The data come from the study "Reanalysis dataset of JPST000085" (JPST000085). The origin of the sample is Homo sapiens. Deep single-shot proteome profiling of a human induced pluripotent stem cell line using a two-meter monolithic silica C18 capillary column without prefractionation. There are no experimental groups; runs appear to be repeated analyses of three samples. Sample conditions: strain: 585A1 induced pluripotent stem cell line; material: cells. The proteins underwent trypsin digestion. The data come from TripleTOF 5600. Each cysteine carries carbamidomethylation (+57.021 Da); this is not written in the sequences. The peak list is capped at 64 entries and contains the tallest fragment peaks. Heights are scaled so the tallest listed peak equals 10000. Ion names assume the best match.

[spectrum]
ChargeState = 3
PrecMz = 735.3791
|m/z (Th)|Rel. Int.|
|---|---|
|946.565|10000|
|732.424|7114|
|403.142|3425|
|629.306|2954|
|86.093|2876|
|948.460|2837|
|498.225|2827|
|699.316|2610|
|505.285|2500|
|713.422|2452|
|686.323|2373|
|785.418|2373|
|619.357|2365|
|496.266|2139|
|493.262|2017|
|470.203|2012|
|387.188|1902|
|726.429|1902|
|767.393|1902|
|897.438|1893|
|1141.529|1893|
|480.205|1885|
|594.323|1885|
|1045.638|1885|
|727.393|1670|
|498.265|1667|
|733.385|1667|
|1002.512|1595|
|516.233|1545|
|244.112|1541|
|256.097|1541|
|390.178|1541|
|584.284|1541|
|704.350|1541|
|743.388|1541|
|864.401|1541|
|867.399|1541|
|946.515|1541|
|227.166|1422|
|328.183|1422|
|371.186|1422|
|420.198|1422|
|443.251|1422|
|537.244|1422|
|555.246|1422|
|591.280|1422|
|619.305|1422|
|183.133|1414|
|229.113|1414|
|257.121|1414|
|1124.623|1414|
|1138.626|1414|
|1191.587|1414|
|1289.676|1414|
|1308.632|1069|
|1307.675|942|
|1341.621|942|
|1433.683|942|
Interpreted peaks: 256.097 (b3-18) | 403.142 (b4) | 498.225 (b5-18) | 516.233 (b5) | 629.306 (b6) | 686.323 (b7) | 732.424 (y7) | 767.393 (b8-18) | 785.418 (b8) | 946.565 (y9) | 1045.638 (y10) | 1141.529 (b11-18) | 1341.621 (b13-18)
What it could be: {"GTDELLGVMDQVTIINSTLGK": "fairly high"}
PTMs: none; Chemical formula: C94H162N24O34S; Calculated monoisotopic mass: 2203.1406 Da; Share of listed intensity explained: 35%; Backbone bonds with an ion: 8 of 20; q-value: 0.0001; Taxon: Homo sapiens; Measured neutral mass: 2203.115 Da